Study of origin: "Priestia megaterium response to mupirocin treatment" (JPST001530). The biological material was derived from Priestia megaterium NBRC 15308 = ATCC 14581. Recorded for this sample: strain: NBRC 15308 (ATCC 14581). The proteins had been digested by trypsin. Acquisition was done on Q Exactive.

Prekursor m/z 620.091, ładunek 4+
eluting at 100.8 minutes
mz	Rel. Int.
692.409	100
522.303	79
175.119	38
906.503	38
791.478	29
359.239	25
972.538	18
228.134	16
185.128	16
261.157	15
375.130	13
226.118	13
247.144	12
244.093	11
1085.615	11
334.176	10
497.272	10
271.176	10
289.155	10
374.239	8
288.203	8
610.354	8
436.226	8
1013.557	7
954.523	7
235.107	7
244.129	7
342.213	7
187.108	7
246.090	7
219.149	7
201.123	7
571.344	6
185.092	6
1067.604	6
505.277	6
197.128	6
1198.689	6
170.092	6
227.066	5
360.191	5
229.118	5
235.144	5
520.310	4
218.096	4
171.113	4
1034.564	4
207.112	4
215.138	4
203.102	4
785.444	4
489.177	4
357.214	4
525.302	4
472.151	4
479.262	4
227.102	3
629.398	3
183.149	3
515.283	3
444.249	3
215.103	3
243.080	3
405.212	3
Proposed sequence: LATTGAIKDTILNMQDVAVYALR
Reliability: 99%
Alternatives: n/a
Mods: none
Theoretical neutral mass: 2476.3359 Da
Share of listed intensity explained: 78%
Backbone bonds with an ion: 13 of 22
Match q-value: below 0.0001
Measured neutral mass: 2476.335 Da
Order taken from the database: L1-A2, T3-G5, I7-T10, L12-M14, A18-V19
Annotation: 175.12 y1, 288.20 y2, 359.24 y3, 522.30 y4, 692.41 y6, 791.48 y7, 906.50 y8, 1034.56 y9, 185.13 b2, 444.25 b5, 515.28 b6, 972.54 b10, 1085.62 b11, 271.18 y2-NH3, 342.21 y3-NH3, 505.28 y4-NH3, 497.27 b6-H2O, 610.35 b7-H2O, 954.52 b10-H2O, 1067.60 b11-H2O, 171.11 internal VA, 185.09 internal TT-H2O, 187.11 internal DV-CO, 197.13 internal TI-H2O, 203.10 internal TT, 207.11 internal YA-CO, 215.10 internal DV, 215.14 internal TI, 218.10 internal NM-CO, 228.13 internal LN, 235.11 internal YA, 244.09 internal QD, 244.13 internal KD, 246.09 internal NM, 334.18 internal AVY, 357.21 internal IKD, 375.13 internal MQD, 405.21 internal AVYA, 489.18 internal NMQD